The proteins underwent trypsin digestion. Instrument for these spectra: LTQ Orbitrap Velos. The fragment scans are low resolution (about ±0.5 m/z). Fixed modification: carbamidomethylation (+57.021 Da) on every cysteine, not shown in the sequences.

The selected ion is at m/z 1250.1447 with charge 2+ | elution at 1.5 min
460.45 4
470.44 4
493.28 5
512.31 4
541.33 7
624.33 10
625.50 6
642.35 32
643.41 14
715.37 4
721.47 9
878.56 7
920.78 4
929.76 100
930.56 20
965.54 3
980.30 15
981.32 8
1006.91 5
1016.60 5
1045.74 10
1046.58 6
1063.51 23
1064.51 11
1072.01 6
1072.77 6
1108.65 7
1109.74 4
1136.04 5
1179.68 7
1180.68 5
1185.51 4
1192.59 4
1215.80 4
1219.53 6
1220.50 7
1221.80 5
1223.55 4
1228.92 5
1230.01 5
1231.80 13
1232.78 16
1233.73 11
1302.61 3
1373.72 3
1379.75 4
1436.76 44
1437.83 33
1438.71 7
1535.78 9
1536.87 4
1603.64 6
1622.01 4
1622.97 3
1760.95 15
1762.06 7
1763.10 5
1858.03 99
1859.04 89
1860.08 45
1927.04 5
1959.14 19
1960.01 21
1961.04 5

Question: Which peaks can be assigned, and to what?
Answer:
m/z 460.45: y4+
m/z 470.44: b4+
m/z 541.33: b5+
m/z 624.33: b6-H2O+
m/z 642.35: b6+
m/z 643.41: b6+ 13C
m/z 715.37: y7+
m/z 721.47: b7-H2O+
m/z 878.56: y8+
m/z 929.76: y18++
m/z 980.30: y19++
m/z 1045.74: b10-H2O+
m/z 1063.51: b10+
m/z 1064.51: b10+ 13C
m/z 1072.01: y21++
m/z 1108.65: y10+
m/z 1109.74: y10+ 13C
m/z 1136.04: y22++
m/z 1179.68: y11+
m/z 1180.68: y11+ 13C
m/z 1192.59: y23++
m/z 1231.80: b12-H2O+
m/z 1232.78: y12-H2O+ or b12-NH3+
m/z 1302.61: b13-H2O+
m/z 1373.72: b14-H2O+
m/z 1379.75: y13+
m/z 1436.76: y14+
m/z 1437.83: y14+ 13C
m/z 1535.78: y15+
m/z 1536.87: y15+ 13C
m/z 1760.95: y17+
m/z 1762.06: y17+ 13C
m/z 1858.03: y18+
m/z 1859.04: y18+ 13C
m/z 1927.04: b19+
m/z 1959.14: y19+
m/z 1960.01: y19+ 13C

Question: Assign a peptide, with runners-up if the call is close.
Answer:
#1 DIQLATPPQVGEAATEYAALAELK (confident)

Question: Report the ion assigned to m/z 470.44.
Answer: m/z 470.44: b4+, the first 4 residues (DIQL), charge 1+.

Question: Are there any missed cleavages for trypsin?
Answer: Count: 0.